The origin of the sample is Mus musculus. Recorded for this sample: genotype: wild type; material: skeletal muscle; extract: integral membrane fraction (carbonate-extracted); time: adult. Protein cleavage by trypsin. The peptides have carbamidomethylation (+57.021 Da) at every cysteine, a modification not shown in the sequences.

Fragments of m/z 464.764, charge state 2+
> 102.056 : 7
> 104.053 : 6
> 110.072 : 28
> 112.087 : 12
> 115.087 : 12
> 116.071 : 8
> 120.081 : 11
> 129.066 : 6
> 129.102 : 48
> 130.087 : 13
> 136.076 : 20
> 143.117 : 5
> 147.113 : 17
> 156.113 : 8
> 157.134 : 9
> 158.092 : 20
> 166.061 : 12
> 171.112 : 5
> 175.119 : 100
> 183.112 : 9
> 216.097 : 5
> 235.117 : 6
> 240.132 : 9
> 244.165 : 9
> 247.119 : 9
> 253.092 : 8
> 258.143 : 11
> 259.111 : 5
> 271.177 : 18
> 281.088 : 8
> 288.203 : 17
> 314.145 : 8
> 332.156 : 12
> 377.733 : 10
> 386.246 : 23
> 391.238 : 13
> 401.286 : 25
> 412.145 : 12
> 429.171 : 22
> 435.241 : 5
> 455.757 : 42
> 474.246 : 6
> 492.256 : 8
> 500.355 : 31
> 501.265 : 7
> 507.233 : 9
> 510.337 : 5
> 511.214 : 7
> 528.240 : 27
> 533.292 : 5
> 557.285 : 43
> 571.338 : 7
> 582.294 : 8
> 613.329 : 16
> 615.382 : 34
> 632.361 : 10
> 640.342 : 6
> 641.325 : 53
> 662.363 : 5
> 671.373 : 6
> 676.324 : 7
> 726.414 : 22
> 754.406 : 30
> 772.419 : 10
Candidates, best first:
* [Formyl]-ERDVILR: 80%
Marked peaks: immonium E = 102.06 | immonium R-NH3 = 112.09 | y1-NH3 = 158.09 | y1 = 175.12 | y2-NH3 = 271.18 | y2 = 288.20 | b2 = 314.15 | y6-NH3++ = 377.73 | y6++ = 386.25 | y3 = 401.29 | b3-NH3 = 412.15 | b3 = 429.17 | parent-H2O++ = 455.76 | y4 = 500.36 | b4-NH3 = 511.21 | b4 = 528.24 | a5 = 613.33 | y5 = 615.38 | b5 = 641.33 | a6 = 726.41 | b6 = 754.41